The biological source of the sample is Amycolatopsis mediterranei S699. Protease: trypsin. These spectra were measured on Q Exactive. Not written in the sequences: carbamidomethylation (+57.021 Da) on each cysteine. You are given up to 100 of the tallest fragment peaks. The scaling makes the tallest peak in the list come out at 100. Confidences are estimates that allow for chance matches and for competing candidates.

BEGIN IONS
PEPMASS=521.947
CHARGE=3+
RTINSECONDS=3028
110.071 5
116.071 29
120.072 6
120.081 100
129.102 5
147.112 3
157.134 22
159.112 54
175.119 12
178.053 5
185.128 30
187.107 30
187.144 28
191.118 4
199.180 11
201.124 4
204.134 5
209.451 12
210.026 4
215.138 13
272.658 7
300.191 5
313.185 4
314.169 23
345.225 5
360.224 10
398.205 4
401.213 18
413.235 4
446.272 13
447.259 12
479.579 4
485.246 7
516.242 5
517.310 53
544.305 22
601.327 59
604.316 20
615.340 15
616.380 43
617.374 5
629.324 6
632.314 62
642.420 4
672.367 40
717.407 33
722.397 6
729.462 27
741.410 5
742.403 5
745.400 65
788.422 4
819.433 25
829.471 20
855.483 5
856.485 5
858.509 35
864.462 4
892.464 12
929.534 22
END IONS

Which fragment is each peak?
- y1 +K, 147.112
- y2 +G, 204.134
- y4 +GV, 360.224
- y5 +S, 447.259
- y6 +P, 544.305
- y6^2, 272.658
- y7 +G, 601.327
- y8 +A, 672.367
- y9 +F, 819.433
- b5, 485.246
- b6 +F, 632.314
- b7 +I, 745.400
- b8 +F, 892.464
- y1-H2O, 129.102
- y2-NH3, 187.107
- y9-H2O^2, 401.213
- a6, 604.316
- a7, 717.407
- int. PSGVG, 398.205
- imm. F, 120.081

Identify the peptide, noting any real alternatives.
RPSGSFIFAGPSGVGK
Reliability: firm, 99%
Further peaks fit a co-eluting peptide: SVLILDPER [z=2] - y1 175.119, b3 300.191, y4 516.242, y5 629.324, y6 742.403